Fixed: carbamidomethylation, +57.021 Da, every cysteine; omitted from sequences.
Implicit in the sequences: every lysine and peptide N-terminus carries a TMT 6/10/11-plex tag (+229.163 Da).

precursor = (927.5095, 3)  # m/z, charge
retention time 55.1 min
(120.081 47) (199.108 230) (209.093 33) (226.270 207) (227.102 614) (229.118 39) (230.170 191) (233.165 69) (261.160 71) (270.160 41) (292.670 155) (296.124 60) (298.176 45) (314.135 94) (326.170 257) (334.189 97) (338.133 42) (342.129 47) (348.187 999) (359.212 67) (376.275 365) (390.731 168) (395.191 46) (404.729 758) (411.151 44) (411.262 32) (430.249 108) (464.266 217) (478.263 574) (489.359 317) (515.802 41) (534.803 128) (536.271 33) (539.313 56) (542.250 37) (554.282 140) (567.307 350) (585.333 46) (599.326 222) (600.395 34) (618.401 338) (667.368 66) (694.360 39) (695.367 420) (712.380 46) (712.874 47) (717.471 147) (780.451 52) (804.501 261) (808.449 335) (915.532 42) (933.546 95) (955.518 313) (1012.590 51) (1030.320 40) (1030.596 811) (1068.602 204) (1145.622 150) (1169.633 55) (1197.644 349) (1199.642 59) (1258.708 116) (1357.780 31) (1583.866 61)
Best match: EAHQLFLEPEVLDPESVELK (secure)
Modified residues: only the fixed ones
Chemical formula: C121[13C]8H204N26[15N]2O39
Precursor mass error: +0.6 ppm
Bonds covered: 18 of 19
Taxon: Homo sapiens
Order taken from the database: P9-E10
Fragment annotation:
mz,ion
120.081,immonium F
199.108,int. EP-CO
209.093,int. EP-H2O
227.102,int. EP
229.118,int. EV
230.170,intact tag
233.165,int. LF-CO
261.160,int. LF
296.124,int. PES-H2O
314.135,int. PES
326.170,int. PEV
342.129,int. DPE
348.187,b4(2+)
359.212,b1
376.275,y1
404.729,b5(2+)
430.249,b2
478.263,b6(2+)
489.359,y2
515.802,y7(2+)
534.803,b7(2+)
539.313,a3
554.282,int. PEVLD
567.307,b3
599.326,b8(2+)
600.395,y3-H2O
618.401,y3
667.368,a4
695.367,b4
712.380,b10(2+)
717.471,y4
780.451,a5
804.501,y5
808.449,b5
915.532,y6-H2O
933.546,y6
955.518,b6
1012.590,y7-H2O
1030.596,y7
1068.602,b7
1145.622,y8
1197.644,b8
1258.708,y9
1357.780,y10
1583.866,y12

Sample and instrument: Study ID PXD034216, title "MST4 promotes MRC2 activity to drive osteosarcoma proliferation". Organism of origin: Homo sapiens. Proteins were cut into peptides with trypsin. Fragment spectra were generated by HCD and measured on Orbitrap Fusion.